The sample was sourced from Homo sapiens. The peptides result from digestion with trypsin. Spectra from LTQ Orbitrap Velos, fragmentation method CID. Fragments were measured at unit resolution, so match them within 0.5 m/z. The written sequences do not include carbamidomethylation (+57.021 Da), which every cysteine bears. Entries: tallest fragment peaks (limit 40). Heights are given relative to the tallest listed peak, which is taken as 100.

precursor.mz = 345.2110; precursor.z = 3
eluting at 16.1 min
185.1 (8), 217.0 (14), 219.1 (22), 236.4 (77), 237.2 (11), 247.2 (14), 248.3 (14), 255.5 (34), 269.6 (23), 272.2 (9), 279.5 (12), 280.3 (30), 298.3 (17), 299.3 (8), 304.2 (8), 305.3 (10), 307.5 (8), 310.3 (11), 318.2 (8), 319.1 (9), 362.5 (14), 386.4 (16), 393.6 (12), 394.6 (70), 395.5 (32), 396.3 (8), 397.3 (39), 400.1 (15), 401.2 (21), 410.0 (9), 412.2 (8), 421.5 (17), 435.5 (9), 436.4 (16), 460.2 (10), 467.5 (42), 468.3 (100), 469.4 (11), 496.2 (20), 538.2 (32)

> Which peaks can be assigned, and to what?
{"185.1": "y(1) +R(+10)", "298.3": "y(2) +L", "397.3": "y(3) +V", "401.2": "b(3) +R(+10)YA", "538.2": "b(4) +H", "269.6": "b(4)^2", "319.1": "b(5)^2 +V"}

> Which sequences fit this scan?
R(+10)YAHVVLR(+10)
Posterior probability: 0.99